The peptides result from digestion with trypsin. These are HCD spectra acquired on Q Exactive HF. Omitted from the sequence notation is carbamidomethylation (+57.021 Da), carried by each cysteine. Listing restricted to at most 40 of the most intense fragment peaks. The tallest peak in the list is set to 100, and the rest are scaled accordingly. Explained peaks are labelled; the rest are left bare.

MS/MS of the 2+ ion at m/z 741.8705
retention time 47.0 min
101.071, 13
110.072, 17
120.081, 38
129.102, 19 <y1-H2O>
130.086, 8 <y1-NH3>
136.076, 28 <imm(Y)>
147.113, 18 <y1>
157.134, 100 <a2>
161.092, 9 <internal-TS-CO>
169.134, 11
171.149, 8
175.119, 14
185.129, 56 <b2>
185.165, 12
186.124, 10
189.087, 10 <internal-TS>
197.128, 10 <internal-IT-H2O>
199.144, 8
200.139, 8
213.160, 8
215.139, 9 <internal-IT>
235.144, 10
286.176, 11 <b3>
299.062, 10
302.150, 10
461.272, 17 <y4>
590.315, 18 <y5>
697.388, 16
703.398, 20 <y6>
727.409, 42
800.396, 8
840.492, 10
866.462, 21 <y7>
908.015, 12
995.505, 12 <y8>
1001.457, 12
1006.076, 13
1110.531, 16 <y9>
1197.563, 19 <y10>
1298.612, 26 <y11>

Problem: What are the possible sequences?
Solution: AITSDEYLENSLK, probability 99%